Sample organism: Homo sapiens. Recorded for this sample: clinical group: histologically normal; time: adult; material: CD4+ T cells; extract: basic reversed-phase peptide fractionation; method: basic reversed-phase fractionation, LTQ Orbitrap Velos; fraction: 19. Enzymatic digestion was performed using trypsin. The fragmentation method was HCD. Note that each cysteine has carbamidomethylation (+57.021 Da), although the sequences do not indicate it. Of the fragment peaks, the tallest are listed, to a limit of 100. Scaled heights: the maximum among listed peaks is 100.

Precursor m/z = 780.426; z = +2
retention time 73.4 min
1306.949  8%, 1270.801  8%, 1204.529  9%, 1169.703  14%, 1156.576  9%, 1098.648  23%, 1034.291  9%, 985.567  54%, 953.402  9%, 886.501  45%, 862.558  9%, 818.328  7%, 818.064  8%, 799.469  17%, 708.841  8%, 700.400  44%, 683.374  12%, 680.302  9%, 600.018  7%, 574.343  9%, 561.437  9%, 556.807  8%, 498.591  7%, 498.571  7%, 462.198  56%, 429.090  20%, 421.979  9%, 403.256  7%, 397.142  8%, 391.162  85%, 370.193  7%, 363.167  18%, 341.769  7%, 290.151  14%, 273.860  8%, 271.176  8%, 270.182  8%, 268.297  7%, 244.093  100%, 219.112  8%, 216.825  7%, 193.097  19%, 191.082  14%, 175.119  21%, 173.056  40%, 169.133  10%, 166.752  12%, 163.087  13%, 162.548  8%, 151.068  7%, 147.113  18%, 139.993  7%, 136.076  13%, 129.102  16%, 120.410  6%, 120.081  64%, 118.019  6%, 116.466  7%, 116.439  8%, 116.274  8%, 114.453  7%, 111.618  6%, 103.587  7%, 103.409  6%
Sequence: [+43.0058]-EAFAIVSVPLSEVR (99%)
Formula: C70H114N18O22 | Intensity explained: 57% | Protein match: Inositol 1,4,5-trisphosphate-gated calcium channel ITPR2 (ITPR2, Q14571) | Protein positions: 427-440 | Organism: Homo sapiens | Observed mass: 1558.837 Da | Stretches of unproven order: P9-V13
Peak annotations: 175.119 y1, 700.400 y6, 799.469 y7, 886.501 y8, 985.567 y9, 1098.648 y10, 173.056 b1, 244.093 b2, 391.162 b3, 462.198 b4, 683.374 y6-NH3, 363.167 a3, 219.112 int AF, 290.151 int AFA, 120.081 imm. F